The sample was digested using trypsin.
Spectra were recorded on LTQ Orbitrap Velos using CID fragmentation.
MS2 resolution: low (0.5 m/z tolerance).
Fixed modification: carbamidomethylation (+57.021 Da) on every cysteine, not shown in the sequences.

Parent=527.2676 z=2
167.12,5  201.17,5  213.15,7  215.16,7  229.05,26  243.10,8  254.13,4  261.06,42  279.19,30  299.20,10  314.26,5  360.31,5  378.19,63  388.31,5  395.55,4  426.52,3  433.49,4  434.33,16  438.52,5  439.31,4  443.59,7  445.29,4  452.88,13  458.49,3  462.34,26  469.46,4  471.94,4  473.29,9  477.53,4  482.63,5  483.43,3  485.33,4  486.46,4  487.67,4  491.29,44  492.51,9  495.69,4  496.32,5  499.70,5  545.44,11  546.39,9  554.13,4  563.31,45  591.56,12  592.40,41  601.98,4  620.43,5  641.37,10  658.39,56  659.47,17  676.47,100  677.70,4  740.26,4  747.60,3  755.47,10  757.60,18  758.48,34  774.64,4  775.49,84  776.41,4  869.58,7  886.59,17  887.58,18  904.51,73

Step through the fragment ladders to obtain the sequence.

The precursor ion at m/z 527.2676 carries charge 2+, so its neutral mass is 1052.521 Da.

y ladder, read from the C-terminal end, beginning with water plus a proton (19.018):
y2 279.19: +260.17 = perhaps E + M, or F + L/I, or L/I + M(+15.99), or P + Y (order unknown)
y3 378.19: +99.00 = V
y4 491.29: +113.10 = L/I
y5 592.40: +101.11 = T
y6 755.47: +163.07 = Y
y7 869.58: +114.11 = N
Between the last y ion and the whole peptide (MH+): 183.95 = perhaps A + L/I, or P + S (order unknown)

The b series is read from the N-terminus and starts from a proton (1.007):
b(n) 299.20: +298.19 = an unresolved gap
b(n) 462.34: +163.14 = Y
b(n) 563.31: +100.97 = T
b(n) 676.47: +113.16 = L/I
b(n) 775.49: +99.02 = V
b(n) 904.51: +129.02 = E
Subtracting water and the last b ion from MH+: 131.01 = M

Result: <183.95>NYTLVEM, incomplete where a mass is shown. L stands for leucine or isoleucine, which have the same mass.

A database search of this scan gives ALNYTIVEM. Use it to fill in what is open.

- AL: calculated 184.121, observed 183.95
Its calculated mass is 1052.521 Da, and the precursor gives 1052.521.

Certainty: 99%
Identified fragments: 167.12 = b2-H2O; 279.19 = y2; 299.20 = b3; 360.31 = y3-H2O; 378.19 = y3; 434.33 = a4; 445.29 = b4-NH3; 462.34 = b4; 473.29 = y4-H2O; 491.29 = y4; 545.44 = b5-H2O; 563.31 = b5; 592.40 = y5; 658.39 = b6-H2O; 659.47 = b6-H2O iso1; 676.47 = b6; 755.47 = y6; 757.60 = b7-H2O; 758.48 = b7-NH3; 775.49 = b7; 776.41 = b7 iso1; 869.58 = y7; 886.59 = b8-H2O; 887.58 = b8-NH3; 904.51 = b8